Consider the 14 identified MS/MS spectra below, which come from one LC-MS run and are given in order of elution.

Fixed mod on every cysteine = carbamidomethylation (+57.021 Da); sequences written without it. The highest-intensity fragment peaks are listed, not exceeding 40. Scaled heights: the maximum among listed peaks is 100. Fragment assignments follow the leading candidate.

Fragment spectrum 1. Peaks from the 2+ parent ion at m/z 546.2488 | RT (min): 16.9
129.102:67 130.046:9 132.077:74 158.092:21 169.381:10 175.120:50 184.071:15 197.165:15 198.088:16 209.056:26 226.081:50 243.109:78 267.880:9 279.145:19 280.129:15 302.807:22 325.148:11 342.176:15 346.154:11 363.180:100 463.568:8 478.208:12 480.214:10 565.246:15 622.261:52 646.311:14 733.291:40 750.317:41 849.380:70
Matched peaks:
175.12 → y1 +R
363.18 → y3 +GM
478.21 → y4 +D
565.25 → y5 +S
622.26 → y6 +G
750.32 → y7 +Q
849.38 → y8 +V
243.11 → b2 +NQ
342.18 → b3 +V
158.09 → y1-NH3
346.15 → y3-NH3
733.29 → y7-NH3
480.21 → y9-H2O(2+)
226.08 → b2-NH3
325.15 → b3-NH3
Call: NQVQGSDGMR - 99%
Theoretical neutral mass: 1090.4826 Da; Explained intensity: 64%; Bonds covered: 7 of 9

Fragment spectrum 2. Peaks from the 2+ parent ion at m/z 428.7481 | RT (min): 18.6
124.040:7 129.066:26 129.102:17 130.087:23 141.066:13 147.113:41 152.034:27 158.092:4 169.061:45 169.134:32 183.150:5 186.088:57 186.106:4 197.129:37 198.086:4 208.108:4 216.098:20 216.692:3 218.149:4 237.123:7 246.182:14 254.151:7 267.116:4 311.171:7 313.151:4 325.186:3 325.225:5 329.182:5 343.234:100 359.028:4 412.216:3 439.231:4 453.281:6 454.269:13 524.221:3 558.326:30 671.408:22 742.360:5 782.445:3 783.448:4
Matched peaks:
147.11 → y1 +K
246.18 → y2 +V
343.23 → y3 +P
558.33 → y5 +SQ
671.41 → y6 +I
186.09 → b2 +GQ
129.10 → y1-H2O
130.09 → y1-NH3
325.23 → y3-H2O
453.28 → y4-H2O
454.27 → y4-NH3
782.45 → y7-NH3
169.06 → b2-NH3
158.09 → a2
169.13 → int(PV-CO)
197.13 → int(PV)
198.09 → int(SQ-H2O)
216.10 → int(SQ)
311.17 → int(QIS-H2O)
313.15 → int(SQP)
325.19 → int(QPV)
329.18 → int(QIS)
412.22 → int(SQPV)
Call: GQISQPVK - 99%
Theoretical neutral mass: 855.4814 Da; Explained intensity: 79%; Bonds covered: 5 of 7

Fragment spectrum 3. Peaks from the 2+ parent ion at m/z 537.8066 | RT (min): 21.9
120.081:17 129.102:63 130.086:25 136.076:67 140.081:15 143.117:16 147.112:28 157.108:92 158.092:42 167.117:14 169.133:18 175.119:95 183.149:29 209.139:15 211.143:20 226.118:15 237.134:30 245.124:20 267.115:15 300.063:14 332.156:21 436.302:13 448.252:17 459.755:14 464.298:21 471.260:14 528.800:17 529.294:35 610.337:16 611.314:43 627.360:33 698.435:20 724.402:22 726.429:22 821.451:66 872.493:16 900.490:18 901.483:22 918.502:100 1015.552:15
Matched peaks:
175.12 → y1 +R
448.25 → y4 +VSS
611.31 → y5 +Y
724.40 → y6 +I
821.45 → y7 +P
918.50 → y8 +P
459.76 → y8(2+)
464.30 → b4
627.36 → b5 +Y
726.43 → b6 +V
900.49 → b8 +SS
157.11 → y1-H2O
158.09 → y1-NH3
245.12 → y2-NH3
332.16 → y3-NH3
901.48 → y8-NH3
237.13 → b2-NH3
610.34 → b5-NH3
436.30 → a4
698.44 → a6
872.49 → a8
528.80 → precursor-H2O(2+)
529.29 → precursor-NH3(2+)
183.15 → int(PI-CO)
211.14 → int(PI)
471.26 → int(PPIY)
136.08 → imm(Y)
Call: RPPIYVSSR - 99%
Theoretical neutral mass: 1073.5982 Da; Explained intensity: 77%; Bonds covered: 7 of 8

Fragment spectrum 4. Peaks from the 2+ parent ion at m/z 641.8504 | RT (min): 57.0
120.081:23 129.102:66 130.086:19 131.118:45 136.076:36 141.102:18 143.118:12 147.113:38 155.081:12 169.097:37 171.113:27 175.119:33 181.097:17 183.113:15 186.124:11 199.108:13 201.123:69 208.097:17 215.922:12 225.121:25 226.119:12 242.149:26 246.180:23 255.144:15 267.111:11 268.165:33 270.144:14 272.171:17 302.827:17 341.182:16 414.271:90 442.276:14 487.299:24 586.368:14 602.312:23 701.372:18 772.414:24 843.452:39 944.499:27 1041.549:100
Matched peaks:
175.12 → y1 +R
272.17 → y2 +P
442.28 → y4 +GL
602.31 → y5 +C
701.37 → y6 +V
772.41 → y7 +A
843.45 → y8 +A
944.50 → y9 +T
1041.55 → y10 +P
242.15 → b2 +LQ
255.14 → y2-NH3
225.12 → b2-NH3
268.17 → int(GLP)
270.14 → int(PTA)
341.18 → int(PTAA)
Call: LQPTAAVCGLPR - 99%
Theoretical neutral mass: 1281.6863 Da; Explained intensity: 38%; Bonds covered: 9 of 11

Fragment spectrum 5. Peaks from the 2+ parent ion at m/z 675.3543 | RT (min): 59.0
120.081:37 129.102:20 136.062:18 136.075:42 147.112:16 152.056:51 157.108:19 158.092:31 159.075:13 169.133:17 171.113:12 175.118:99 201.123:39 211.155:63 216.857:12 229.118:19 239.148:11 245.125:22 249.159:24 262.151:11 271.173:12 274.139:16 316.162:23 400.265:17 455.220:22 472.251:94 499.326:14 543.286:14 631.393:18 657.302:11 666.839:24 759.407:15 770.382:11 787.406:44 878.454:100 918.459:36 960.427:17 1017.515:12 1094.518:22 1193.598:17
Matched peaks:
175.12 → y1 +R
262.15 → y2 +S
878.45 → y8
1094.52 → y10 +TD
1193.60 → y11 +V
472.25 → b4
543.29 → b5 +A
787.41 → b7 +ML
918.46 → b8 +M
1017.52 → b9 +V
157.11 → y1-H2O
158.09 → y1-NH3
245.13 → y2-NH3
316.16 → y3-NH3
239.15 → b2-NH3
455.22 → b4-NH3
657.30 → b6-NH3
770.38 → b7-NH3
666.84 → precursor-NH3(2+)
159.08 → int(AS)
171.11 → int(VA)
201.12 → int(VT)
Call: RVTDAMLMVASR - 99%
Theoretical neutral mass: 1348.6955 Da; Explained intensity: 62%; Bonds covered: 9 of 11

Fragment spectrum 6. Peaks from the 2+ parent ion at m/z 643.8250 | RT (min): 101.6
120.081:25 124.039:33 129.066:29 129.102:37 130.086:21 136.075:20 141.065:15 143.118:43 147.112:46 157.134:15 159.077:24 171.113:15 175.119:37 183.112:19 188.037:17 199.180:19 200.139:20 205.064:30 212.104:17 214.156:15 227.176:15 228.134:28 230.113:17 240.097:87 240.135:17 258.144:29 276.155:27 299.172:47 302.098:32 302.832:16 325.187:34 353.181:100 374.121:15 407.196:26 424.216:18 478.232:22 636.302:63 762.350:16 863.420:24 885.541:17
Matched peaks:
147.11 → y1 +K
276.16 → y2 +E
407.20 → y3 +M
478.23 → y4 +A
636.30 → y6 +SA
863.42 → y8 +NI
240.10 → b2 +[Gln->pyro-Glu]-QQ
353.18 → b3 +L
424.22 → b4 +A
129.10 → y1-H2O
130.09 → y1-NH3
258.14 → y2-H2O
212.10 → a2
325.19 → a3
141.07 → int(SA-H2O)
159.08 → int(SA)
200.14 → int(NI-CO)
228.13 → int(NI)
230.11 → int(SAA)
299.17 → int(LAN)
Call: [Gln->pyro-Glu]-QQLANISAAMEK - 99%
Theoretical neutral mass: 1285.6336 Da; Explained intensity: 61%; Bonds covered: 8 of 11

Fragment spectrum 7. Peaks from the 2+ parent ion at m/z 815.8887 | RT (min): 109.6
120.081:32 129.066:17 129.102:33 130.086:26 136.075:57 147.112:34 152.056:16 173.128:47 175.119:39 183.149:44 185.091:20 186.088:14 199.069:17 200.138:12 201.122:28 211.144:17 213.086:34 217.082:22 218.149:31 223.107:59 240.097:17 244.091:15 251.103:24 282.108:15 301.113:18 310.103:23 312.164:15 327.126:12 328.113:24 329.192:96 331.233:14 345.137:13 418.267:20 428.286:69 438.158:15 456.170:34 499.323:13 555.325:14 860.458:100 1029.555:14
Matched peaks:
175.12 → y1 +R
329.19 → y3 +PG
860.46 → y8
199.07 → b2 +[Gln->pyro-Glu]-QS
328.11 → b3 +E
456.17 → b4 +Q
312.16 → y3-NH3
310.10 → b3-H2O
438.16 → b4-H2O
327.13 → int(SEQ-H2O)
345.14 → int(SEQ)
120.08 → imm(F)
Call: [Gln->pyro-Glu]-QSEQSDIPSTFVPGR - 90%
Theoretical neutral mass: 1629.7635 Da; Explained intensity: 36%; Bonds covered: 6 of 14

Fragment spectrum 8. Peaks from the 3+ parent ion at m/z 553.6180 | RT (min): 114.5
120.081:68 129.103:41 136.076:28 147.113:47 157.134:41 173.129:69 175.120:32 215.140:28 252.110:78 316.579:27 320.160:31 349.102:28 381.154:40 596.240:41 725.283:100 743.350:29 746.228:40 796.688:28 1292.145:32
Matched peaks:
147.11 → y1 +K
252.11 → b2 +NH
381.15 → b3 +E
596.24 → b5 +TN
725.28 → b6 +E
129.10 → y1-H2O
320.16 → int(TFA)
120.08 → imm(F)
Call: NHETNELLETFALK - 90%
Theoretical neutral mass: 1657.8312 Da; Explained intensity: 54%; Bonds covered: 5 of 13

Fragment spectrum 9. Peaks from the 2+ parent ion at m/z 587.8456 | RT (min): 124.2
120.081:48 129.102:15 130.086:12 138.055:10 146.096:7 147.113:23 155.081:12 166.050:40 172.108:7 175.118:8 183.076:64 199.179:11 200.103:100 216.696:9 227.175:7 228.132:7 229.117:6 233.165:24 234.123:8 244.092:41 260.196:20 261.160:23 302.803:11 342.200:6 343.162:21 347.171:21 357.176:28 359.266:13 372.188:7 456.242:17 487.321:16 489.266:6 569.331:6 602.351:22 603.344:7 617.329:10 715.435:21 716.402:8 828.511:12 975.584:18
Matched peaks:
147.11 → y1 +K
260.20 → y2 +L
359.27 → y3 +V
487.32 → y4 +Q
602.35 → y5 +D
715.44 → y6 +I
828.51 → y7 +L
975.58 → y8 +F
200.10 → b2 +AQ
347.17 → b3 +F
129.10 → y1-H2O
130.09 → y1-NH3
183.08 → b2-NH3
172.11 → a2
199.18 → int(LI-CO)
227.18 → int(LI)
228.13 → int(QV)
229.12 → int(ID)
233.17 → int(FL-CO)
244.09 → int(DQ)
261.16 → int(FL)
342.20 → int(LID)
343.16 → int(DQV)
357.18 → int(IDQ)
456.24 → int(IDQV)
120.08 → imm(F)
Call: AQFLIDQVLK - 99%
Theoretical neutral mass: 1173.6758 Da; Explained intensity: 80%; Bonds covered: 8 of 9

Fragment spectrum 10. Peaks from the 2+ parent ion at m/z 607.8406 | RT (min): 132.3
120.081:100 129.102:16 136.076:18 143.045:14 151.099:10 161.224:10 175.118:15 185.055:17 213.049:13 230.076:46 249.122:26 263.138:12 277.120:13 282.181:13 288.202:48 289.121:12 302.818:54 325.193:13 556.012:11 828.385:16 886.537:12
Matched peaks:
175.12 → y1 +R
288.20 → y2 +L
886.54 → y8
230.08 → b2 +DN
213.05 → b2-NH3
Call: DNVSALVIDLR - 90%
Theoretical neutral mass: 1213.6667 Da; Explained intensity: 27%; Bonds covered: 4 of 10

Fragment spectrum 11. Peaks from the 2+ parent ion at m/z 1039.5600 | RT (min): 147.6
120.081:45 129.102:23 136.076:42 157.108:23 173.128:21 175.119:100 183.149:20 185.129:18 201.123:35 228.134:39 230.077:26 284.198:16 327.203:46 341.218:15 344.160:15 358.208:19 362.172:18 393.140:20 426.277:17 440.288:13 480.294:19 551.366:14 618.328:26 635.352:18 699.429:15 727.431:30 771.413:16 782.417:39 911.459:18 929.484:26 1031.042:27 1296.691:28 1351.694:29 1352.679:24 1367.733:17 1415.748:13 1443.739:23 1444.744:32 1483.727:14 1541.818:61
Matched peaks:
175.12 → y1 +R
635.35 → y5
782.42 → y6 +F
911.46 → y7 +E
1351.69 → y11
426.28 → b4
727.43 → b7 +AVM
1296.69 → b12
1443.74 → b13 +F
157.11 → y1-H2O
358.21 → y3-NH3
618.33 → y5-NH3
480.29 → b5-NH3
699.43 → a7
1031.04 → precursor-NH3(2+)
173.13 → int(TV-CO)
185.13 → int(LA)
201.12 → int(TV)
284.20 → int(VLA)
341.22 → int(GVLA)
344.16 → int(PYT-H2O)
362.17 → int(PYT)
120.08 → imm(F)
136.08 → imm(Y)
1444.74 → b13 iso1
Call: RGVLAVMPTIEEFPYTVR - 90%
Theoretical neutral mass: 2077.1030 Da; Explained intensity: 65%; Bonds covered: 6 of 17

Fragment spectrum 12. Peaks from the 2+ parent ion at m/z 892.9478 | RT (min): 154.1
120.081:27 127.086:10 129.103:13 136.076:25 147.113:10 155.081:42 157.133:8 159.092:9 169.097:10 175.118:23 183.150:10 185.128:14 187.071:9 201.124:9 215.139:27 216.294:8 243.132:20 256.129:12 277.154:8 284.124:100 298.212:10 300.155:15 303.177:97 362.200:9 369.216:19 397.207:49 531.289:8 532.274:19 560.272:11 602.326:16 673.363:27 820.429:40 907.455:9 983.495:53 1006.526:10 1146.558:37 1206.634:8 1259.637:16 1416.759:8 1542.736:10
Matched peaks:
175.12 → y1 +R
303.18 → y3 +GA
531.29 → y5 +ID
602.33 → y6 +A
673.36 → y7 +A
820.43 → y8 +F
983.50 → y9 +Y
1146.56 → y10 +Y
1259.64 → y11 +L
243.13 → b2 +LE
397.21 → b4 +PG
215.14 → a2
369.22 → a4
127.09 → int(PG-CO)
155.08 → int(PG)
157.13 → int(AI-CO)
185.13 → int(AI)
187.07 → int(GE)
277.15 → int(LY)
284.12 → int(EPG)
300.16 → int(GEL)
560.27 → int(PGELY)
120.08 → imm(F)
136.08 → imm(Y)
Call: LEPGELYYFAAIDGAR - 99%
Theoretical neutral mass: 1783.8781 Da; Explained intensity: 81%; Bonds covered: 11 of 15

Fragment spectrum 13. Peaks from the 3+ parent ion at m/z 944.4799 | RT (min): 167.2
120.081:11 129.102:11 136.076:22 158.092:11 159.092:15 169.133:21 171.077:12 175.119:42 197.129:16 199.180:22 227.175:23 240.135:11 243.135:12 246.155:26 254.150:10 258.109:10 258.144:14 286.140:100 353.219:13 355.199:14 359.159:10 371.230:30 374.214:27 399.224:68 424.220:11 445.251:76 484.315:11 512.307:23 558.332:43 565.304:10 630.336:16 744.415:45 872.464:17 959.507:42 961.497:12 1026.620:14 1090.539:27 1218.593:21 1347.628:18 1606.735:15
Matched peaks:
175.12 → y1 +R
246.16 → y2 +A
374.21 → y3 +Q
445.25 → y4 +A
558.33 → y5 +L
744.42 → y6 +W
872.46 → y7 +Q
959.51 → y8 +S
1090.54 → y9 +M
1218.59 → y10 +Q
1347.63 → y11 +E
286.14 → b3 +GDL
399.22 → b4 +I
512.31 → b5 +I
158.09 → y1-NH3
258.14 → a3
371.23 → a4
484.32 → a5
169.13 → int(PV-CO)
197.13 → int(PV)
199.18 → int(LI-CO)
227.18 → int(LI)
243.14 → int(LE)
254.15 → int(PVG)
258.11 → int(EQ)
355.20 → int(PVGT)
159.09 → imm(W)
Call: GDLIILESTSPVGTTEQMSQWLAQAR - 99%
Theoretical neutral mass: 2830.4171 Da; Explained intensity: 82%; Bonds covered: 14 of 25

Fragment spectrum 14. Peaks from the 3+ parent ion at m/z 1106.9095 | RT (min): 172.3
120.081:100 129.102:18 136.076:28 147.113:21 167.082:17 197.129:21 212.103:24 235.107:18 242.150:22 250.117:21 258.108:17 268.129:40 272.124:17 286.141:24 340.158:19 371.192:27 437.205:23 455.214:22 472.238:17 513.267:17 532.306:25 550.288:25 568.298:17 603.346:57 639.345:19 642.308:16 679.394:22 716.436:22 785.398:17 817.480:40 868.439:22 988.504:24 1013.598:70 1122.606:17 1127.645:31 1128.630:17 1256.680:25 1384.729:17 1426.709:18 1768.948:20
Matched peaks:
147.11 → y1 +K
532.31 → y5
603.35 → y6 +A
716.44 → y7 +I
817.48 → y8 +T
1013.60 → y10 +PV
1127.65 → y11 +N
1256.68 → y12 +E
1384.73 → y13 +Q
1768.95 → y17
242.15 → b2 +QL
371.19 → b3 +E
472.24 → b4 +T
785.40 → b7 +LAE
129.10 → y1-H2O
455.21 → b4-NH3
568.30 → b5-NH3
639.35 → b6-NH3
868.44 → b8-H2O
197.13 → int(PV)
212.10 → int(NP)
258.11 → int(QE)
268.13 → int(PST-H2O)
272.12 → int(GVD)
286.14 → int(PST)
513.27 → int(PSTVQ)
642.31 → int(PSTVQE)
120.08 → imm(F)
Call: QLETLAETVGVDFFPSTVQENPVTIASNALK - 90%
Theoretical neutral mass: 3317.7031 Da; Explained intensity: 76%; Bonds covered: 14 of 30

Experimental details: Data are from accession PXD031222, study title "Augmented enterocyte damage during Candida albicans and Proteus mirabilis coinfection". Organisms in this study: Candida albicans and Proteus mirabilis HI4320. Sample conditions: strain: HI4320; medium: KBM cell culture medium; treatment: none (unconditioned medium); time: 5 h. The proteins had been digested by trypsin. Spectrometer: Q Exactive HF.